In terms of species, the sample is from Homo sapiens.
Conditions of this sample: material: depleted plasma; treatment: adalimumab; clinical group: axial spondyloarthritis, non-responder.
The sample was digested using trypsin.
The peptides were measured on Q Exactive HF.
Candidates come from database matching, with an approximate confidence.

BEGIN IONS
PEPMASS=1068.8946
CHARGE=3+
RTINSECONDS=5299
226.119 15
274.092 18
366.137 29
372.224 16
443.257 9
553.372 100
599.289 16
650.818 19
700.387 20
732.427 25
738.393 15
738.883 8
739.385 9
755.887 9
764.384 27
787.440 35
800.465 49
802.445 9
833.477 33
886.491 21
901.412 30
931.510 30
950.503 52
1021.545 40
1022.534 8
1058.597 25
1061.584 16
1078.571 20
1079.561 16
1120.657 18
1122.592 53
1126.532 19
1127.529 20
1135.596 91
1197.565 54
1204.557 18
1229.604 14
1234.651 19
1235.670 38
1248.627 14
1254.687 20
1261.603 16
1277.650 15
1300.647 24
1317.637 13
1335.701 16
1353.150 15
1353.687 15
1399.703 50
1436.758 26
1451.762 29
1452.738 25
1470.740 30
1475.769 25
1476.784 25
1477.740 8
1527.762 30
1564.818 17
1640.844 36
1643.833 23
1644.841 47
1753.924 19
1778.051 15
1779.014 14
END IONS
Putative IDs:
1) TVIEVDERGTEAVAGILSEITAYSM[Oxidation]PPVIK - 0.90
Elemental formula: C141H234N34O48S
Theoretical neutral mass: 3203.6635 Da
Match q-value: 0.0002
Source protein: Protein Z-dependent protease inhibitor (SERPINA10, Q9UK55)
Protein positions: 386-415
Organism: Homo sapiens
Neutral mass: 3203.662 Da
Matched peaks: y5 (553.372) | y7 (787.440) | y8 (950.503) | y9 (1021.545) | y10 (1122.592) | y11 (1235.670) | y13 (1451.762) | y14 (1564.818) | b4 (443.257) | b11 (1229.604) | b12 (1300.647) | b12++ (650.818) | b13 (1399.703) | b14 (1470.740) | b15 (1527.762) | b15++ (764.384) | b16 (1640.844) | b17 (1753.924) | b14-H2O (1452.738) | b15-NH3++ (755.887) | b25-H2O++ (1317.637)